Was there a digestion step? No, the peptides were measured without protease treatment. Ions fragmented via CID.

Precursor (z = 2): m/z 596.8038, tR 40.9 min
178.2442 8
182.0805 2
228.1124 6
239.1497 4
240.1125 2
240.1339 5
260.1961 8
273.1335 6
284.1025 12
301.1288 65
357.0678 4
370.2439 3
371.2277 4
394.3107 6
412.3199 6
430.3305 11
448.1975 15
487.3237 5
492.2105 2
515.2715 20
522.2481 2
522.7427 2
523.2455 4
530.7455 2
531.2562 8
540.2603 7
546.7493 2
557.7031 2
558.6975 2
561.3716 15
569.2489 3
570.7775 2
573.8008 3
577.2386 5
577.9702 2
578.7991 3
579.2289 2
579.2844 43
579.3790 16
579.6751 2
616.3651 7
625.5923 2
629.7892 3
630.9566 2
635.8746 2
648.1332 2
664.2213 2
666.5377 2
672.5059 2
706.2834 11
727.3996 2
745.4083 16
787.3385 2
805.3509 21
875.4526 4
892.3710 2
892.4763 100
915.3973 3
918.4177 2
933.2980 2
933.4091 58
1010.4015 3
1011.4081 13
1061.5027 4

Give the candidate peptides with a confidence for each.
YHFEEVQKL (near certain, 99%)

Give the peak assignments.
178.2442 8 ?
182.0805 2 ?
228.1124 6 ?
239.1497 4 ?
240.1125 2 ?
240.1339 5 ?
260.1961 8 y2
273.1335 6 a2
284.1025 12 ?
301.1288 65 b2
357.0678 4 ?
370.2439 3 y3-H2O
371.2277 4 y3-NH3
394.3107 6 ?
412.3199 6 ?
430.3305 11 ?
448.1975 15 b3
487.3237 5 y4
492.2105 2 ?
515.2715 20 y8++
522.2481 2 b8-H2O++
522.7427 2 b8-NH3++
523.2455 4 ?
530.7455 2 ?
531.2562 8 b8++
540.2603 7 ?
546.7493 2 ?
557.7031 2 ?
558.6975 2 ?
561.3716 15 ?
569.2489 3 ?
570.7775 2 ?
573.8008 3 ?
577.2386 5 b4
577.9702 2 ?
578.7991 3 ?
579.2289 2 ?
579.2844 43 ?
579.3790 16 ?
579.6751 2 ?
616.3651 7 y5
625.5923 2 ?
629.7892 3 ?
630.9566 2 ?
635.8746 2 ?
648.1332 2 ?
664.2213 2 ?
666.5377 2 ?
672.5059 2 ?
706.2834 11 b5
727.3996 2 y6-H2O
745.4083 16 y6
787.3385 2 b6-H2O
805.3509 21 b6
875.4526 4 y7-NH3
892.3710 2 ?
892.4763 100 y7
915.3973 3 b7-H2O
918.4177 2 ?
933.2980 2 ?
933.4091 58 b7
1010.4015 3 ?
1011.4081 13 ?
1061.5027 4 b8

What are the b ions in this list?
b2, b3, b4, b5, b6, b7 and b8.